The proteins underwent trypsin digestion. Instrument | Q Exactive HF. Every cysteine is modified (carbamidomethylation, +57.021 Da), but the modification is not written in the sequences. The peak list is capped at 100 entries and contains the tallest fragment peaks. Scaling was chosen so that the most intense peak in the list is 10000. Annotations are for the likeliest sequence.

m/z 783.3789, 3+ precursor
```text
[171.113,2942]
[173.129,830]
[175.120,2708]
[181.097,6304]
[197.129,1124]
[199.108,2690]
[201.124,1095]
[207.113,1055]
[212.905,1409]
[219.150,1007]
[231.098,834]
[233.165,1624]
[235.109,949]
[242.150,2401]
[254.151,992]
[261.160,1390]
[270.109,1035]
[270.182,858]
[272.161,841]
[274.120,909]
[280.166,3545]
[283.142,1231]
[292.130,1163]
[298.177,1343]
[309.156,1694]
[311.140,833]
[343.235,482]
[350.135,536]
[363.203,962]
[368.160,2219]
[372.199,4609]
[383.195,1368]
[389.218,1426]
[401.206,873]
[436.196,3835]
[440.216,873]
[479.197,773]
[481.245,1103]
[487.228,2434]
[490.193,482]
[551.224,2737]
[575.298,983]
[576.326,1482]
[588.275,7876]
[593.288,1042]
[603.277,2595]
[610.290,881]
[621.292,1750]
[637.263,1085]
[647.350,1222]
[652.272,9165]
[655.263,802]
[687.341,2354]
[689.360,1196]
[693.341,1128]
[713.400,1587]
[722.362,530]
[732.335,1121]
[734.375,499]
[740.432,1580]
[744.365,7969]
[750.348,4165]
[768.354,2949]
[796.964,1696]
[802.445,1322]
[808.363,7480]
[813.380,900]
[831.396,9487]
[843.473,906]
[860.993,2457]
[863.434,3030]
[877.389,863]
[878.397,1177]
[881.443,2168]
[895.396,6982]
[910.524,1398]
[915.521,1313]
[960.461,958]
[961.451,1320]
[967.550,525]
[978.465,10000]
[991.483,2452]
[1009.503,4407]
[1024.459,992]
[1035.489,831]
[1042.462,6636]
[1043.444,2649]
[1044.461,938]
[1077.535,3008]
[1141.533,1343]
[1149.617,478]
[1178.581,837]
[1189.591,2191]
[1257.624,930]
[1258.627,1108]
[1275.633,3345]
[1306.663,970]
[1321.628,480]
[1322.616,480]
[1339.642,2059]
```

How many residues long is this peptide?
Length: 21 residues.

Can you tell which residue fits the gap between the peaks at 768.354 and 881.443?
Gap 113.089: leucine or isoleucine (L/I), residue mass 113.084.

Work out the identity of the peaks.
175.12,y1
436.20,y3
551.22,y4
652.27,y5
808.36,y7
895.40,y8
1042.46,y9
1141.53,y10
1339.64,y12
171.11,b2
272.16,b3
401.21,b4
621.29,b6
768.35,b7
881.44,b8
1009.50,b9
1306.66,b12
372.20,y3-CH4SO
487.23,y4-CH4SO
588.28,y5-CH4SO
687.34,y6-CH4SO
744.37,y7-CH4SO
831.40,y8-CH4SO
877.39,y8-H2O
978.47,y9-CH4SO
1024.46,y9-H2O
1077.54,y10-CH4SO
1178.58,y11-CH4SO
1275.63,y12-CH4SO
1321.63,y12-H2O
1322.62,y12-NH3
254.15,b3-H2O
383.20,b4-H2O
440.22,b5-H2O
603.28,b6-H2O
750.35,b7-H2O
863.43,b8-H2O
991.48,b9-H2O
1189.59,b11-H2O
274.12,FSG-H2O internal
280.17,PTV-H2O internal
292.13,FSG internal
298.18,PTV internal
350.14,EGY internal
368.16,GYF internal
389.22,FIQ internal
481.25,GYFI internal

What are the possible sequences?
LGTEGYFIQPTVFSGVTDNM[+15.9949]R (0.99)

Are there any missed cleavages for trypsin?
No, none.

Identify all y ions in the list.
y1, y3, y4, y5, y7, y8, y9, y10 and y12.

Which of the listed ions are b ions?
b2, b3, b4, b6, b7, b8, b9 and b12.